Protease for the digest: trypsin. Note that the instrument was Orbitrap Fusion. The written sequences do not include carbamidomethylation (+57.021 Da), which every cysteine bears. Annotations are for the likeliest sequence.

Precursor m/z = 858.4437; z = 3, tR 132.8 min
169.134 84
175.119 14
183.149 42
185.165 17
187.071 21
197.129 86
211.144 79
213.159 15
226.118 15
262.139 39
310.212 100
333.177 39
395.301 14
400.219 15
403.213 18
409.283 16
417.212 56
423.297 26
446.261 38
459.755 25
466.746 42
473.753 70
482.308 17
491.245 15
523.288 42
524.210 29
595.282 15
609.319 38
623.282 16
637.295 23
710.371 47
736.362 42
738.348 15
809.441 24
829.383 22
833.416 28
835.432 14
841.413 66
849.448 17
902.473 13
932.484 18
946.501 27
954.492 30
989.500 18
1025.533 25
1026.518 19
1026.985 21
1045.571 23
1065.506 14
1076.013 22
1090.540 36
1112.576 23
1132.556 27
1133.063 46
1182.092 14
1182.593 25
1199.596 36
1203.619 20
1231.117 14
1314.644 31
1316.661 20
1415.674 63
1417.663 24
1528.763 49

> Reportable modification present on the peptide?
None to report.

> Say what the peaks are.
169.134 internal PV-CO, 183.149 a2, 185.165 internal VL-CO, 187.071 internal AD, 197.129 internal PV, 211.144 b2, 213.159 internal VL, 262.139 y2, 310.212 b3, 333.177 y3, 395.301 a4, 409.283 internal PVLV, 423.297 b4, 446.261 y4, 473.753 b9++, 523.288 b10++, 609.319 y5, 710.371 y6, 809.441 b8, 841.413 y7, 932.484 b18++, 946.501 b9, 954.492 y8, 1025.533 y9, 1045.571 b10, 1076.013 y20++, 1112.576 y10, 1132.556 y21++, 1133.063 y21++ iso1, 1182.092 y22++, 1182.593 y22++ iso1, 1199.596 y11, 1415.674 y13, 1528.763 y14

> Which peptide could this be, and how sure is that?
IPVLVDGDHVITDSSAIMTYLADK
Confidence in the match: 99%